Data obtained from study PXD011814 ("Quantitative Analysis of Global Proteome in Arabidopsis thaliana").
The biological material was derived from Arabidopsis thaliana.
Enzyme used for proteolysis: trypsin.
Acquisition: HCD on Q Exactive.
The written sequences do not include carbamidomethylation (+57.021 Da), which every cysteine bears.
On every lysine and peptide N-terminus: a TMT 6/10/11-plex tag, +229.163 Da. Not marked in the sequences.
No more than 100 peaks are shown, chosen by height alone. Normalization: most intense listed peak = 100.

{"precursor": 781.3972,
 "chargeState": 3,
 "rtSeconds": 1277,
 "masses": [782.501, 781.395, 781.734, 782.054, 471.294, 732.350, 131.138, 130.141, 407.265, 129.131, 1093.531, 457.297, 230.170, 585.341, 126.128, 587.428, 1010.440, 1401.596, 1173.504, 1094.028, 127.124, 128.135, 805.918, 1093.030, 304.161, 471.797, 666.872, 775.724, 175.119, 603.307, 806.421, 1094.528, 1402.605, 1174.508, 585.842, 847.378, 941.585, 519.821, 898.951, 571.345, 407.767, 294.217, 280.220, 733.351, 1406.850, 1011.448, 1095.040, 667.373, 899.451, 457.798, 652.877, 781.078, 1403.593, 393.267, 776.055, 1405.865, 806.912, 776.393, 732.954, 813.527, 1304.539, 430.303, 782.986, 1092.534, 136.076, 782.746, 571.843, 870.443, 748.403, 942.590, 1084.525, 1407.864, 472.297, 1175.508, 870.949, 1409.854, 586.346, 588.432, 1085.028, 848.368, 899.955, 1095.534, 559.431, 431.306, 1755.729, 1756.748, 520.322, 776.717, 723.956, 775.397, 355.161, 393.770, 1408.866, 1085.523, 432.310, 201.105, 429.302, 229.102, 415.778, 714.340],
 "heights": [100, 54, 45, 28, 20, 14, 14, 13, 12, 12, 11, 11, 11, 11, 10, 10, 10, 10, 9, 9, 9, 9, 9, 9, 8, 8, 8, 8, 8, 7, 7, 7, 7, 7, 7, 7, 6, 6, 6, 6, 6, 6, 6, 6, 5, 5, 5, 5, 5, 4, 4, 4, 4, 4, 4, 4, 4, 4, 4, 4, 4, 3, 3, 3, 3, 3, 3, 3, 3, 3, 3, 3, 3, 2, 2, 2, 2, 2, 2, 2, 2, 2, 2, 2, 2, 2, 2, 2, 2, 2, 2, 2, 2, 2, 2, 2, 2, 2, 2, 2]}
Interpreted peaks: 175.119 y1; 304.161 y2; 603.307 y5; 732.350 y6; 847.378 y7; 1010.440 y8; 1173.504 y9; 1304.539 y10; 1401.596 y11; 587.428 b1; 294.217 b1(2+); 813.527 b3; 407.265 b3(2+); 941.585 b4; 471.294 b4(2+); 519.821 b5(2+); 585.341 b6(2+); 666.872 b7(2+); 748.403 b8(2+); 805.918 b9(2+); 870.443 b10(2+); 898.951 b11(2+); 1084.525 b14(2+); 714.340 y6-H2O; 559.431 a1; 775.397 p-H2O(3+); 775.724 p-NH3(3+); 781.395 p(3+); 201.105 internal-PM-CO; 229.102 internal-PM; 355.161 internal-PEQ; 136.076 imm Y; 230.170 whole tag; 126.128 tag reporter; 127.124 tag reporter; 128.135 tag reporter; 129.131 tag reporter; 130.141 tag reporter; 131.138 tag reporter; 407.767 b3(2+) 13C; 471.797 b4(2+) 13C; 472.297 b4(2+) 13C2; 520.322 b5(2+) 13C; 585.842 b6(2+) 13C; 586.346 b6(2+) 13C2; 588.432 b1 13C; 667.373 b7(2+) 13C; 733.351 y6 13C; 776.055 p-NH3(3+) 13C; 776.393 p-NH3(3+) 13C2; 781.734 p(3+) 13C; 806.421 b9(2+) 13C; 870.949 b10(2+) 13C; 899.451 b11(2+) 13C; 899.955 b11(2+) 13C2; 942.590 b4 13C; 1011.448 y8 13C; 1085.028 b14(2+) 13C; 1085.523 b14(2+) 13C2; 1174.508 y9 13C; 1175.508 y9 13C2; 1402.605 y11 13C
Match: KPEQPMYYDEGLEER
Probability correct: 99%
PTMs: only the fixed ones
Molecular formula: C98[13C]8H162N22[15N]2O33S
Mass error: +1.4 ppm
Matched intensity: 63%
Backbone bonds with an ion: 12 of 14
Measured neutral mass: 2341.170 Da